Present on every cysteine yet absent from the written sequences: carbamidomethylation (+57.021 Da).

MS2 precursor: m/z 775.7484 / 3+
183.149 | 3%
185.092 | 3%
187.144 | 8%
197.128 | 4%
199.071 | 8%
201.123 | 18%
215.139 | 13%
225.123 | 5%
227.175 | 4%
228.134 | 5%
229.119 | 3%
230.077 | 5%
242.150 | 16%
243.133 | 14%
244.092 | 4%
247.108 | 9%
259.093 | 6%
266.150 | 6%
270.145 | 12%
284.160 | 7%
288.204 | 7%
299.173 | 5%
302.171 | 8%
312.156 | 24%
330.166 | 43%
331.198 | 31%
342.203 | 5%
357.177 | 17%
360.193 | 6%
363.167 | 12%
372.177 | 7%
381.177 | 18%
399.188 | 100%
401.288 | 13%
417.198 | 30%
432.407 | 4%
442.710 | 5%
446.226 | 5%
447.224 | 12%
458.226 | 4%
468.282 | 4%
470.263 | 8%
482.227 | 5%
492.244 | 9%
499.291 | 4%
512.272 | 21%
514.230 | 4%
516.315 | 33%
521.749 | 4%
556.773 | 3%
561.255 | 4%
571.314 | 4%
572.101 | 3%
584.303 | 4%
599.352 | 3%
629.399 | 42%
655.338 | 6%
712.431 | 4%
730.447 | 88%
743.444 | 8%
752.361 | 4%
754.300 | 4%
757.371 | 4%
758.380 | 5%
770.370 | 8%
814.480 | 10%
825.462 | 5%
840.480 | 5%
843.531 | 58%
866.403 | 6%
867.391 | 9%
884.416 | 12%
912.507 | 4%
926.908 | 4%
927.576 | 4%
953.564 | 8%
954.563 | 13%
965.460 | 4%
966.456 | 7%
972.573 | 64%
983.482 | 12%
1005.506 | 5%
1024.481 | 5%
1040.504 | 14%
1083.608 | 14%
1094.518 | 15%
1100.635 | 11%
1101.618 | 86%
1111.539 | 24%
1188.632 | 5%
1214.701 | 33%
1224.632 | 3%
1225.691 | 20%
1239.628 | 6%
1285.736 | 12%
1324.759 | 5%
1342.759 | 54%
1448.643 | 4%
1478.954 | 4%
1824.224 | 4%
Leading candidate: IQDINAN(deam)NVGALEELTLDILR - strong, 95%
Chemical formula: C100H169N27O36; Calculated mass: 2324.2224 Da; Mass error: +0.4 ppm; Explained intensity: 65%; Bond coverage: 18 of 20; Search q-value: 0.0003; Protein's organism: Saccharomyces cerevisiae; Observed mass: 2324.223 Da; Order not shown by the fragments: I1-Q2, L20-R21
Labelled peaks:
ion	m/z
y2 +LR	288.204
y3 +I	401.288
y4 +D	516.315
y5 +L	629.399
y6 +T	730.447
y7 +L	843.531
y8 +E	972.573
y9 +E	1101.618
y10 +L	1214.701
y11 +A	1285.736
y12 +G	1342.759
b2 +IQ	242.150
b3 +D	357.177
b4 +I	470.263
b5 +N	584.303
b6 +A	655.338
b7 +N(deam)	770.370
b8 +N	884.416
b9 +V	983.482
b10 +G	1040.504
b11 +A	1111.539
b12 +L	1224.632
y4-NH3	499.291
y6-H2O	712.431
y8-H2O	954.563
y9-H2O	1083.608
y12-H2O	1324.759
b2-NH3	225.123
b7-H2O	752.361
b8-H2O	866.403
b8-NH3	867.391
b9-NH3	966.456
b11-NH3	1094.518
internal LT-CO	187.144
internal LT-H2O	197.128
internal DI-CO	201.123
internal LT	215.139
internal IL	227.175
internal IN	228.134
internal DI	229.119
internal N(deam)N	230.077
internal LE	243.133
internal QD	244.092
internal EE	259.093
internal INA	299.173
internal TLD-H2O	312.156
internal TLD	330.166
internal LDI	342.203
internal LEE	372.177

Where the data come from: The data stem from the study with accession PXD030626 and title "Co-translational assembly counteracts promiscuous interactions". Taxon: Saccharomyces cerevisiae. Enzymatic digestion was performed using trypsin. Mass spectrometer used: Orbitrap Fusion Lumos. Fragments with a clear isotope pattern were recalculated as singly charged ions.